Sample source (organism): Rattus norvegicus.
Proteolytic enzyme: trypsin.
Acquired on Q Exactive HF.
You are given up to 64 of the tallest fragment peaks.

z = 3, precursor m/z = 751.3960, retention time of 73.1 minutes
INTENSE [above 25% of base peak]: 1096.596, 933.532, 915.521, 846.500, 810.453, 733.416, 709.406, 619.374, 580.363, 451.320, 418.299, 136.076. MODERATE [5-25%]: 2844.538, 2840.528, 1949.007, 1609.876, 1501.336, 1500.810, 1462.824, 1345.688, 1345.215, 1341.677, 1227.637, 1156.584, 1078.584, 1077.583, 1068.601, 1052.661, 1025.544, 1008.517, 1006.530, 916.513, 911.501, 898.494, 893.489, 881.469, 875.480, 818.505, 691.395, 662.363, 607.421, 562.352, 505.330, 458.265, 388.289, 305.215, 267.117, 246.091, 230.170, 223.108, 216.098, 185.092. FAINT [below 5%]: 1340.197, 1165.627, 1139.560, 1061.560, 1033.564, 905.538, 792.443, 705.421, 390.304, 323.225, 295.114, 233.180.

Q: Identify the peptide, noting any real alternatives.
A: (+304.21)-ISNNLSYMNTTEEK(+304.21) (confidence 99%)

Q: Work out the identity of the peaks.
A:
| m/z | ion |
|---|---|
| 451.320 | y1 |
| 580.363 | y2 |
| 709.406 | y3 |
| 810.453 | y4 |
| 911.501 | y5 |
| 1025.544 | y6 |
| 1156.584 | y7 |
| 418.299 | b1 |
| 505.330 | b2 |
| 619.374 | b3 |
| 733.416 | b4 |
| 846.500 | b5 |
| 933.532 | b6 |
| 1096.596 | b7 |
| 1227.637 | b8 |
| 1341.677 | b9 |
| 562.352 | y2-H2O |
| 691.395 | y3-H2O |
| 792.443 | y4-H2O |
| 893.489 | y5-H2O |
| 1008.517 | y6-NH3 |
| 1139.560 | y7-NH3 |
| 915.521 | b6-H2O |
| 916.513 | b6-NH3 |
| 1078.584 | b7-H2O |
| 390.304 | a1 |
| 705.421 | a4 |
| 818.505 | a5 |
| 905.538 | a6 |
| 1068.601 | a7 |
| 216.098 | internal NT |
| 246.091 | internal MN |
| 136.076 | Imm-Y |
| 305.215 | intact tag |

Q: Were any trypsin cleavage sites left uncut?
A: No missed sites.

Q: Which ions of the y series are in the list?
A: y1, y2, y3, y4, y5, y6 and y7.

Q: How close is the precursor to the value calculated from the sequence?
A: The calculated m/z is 751.3957, so the error is +0.5 ppm.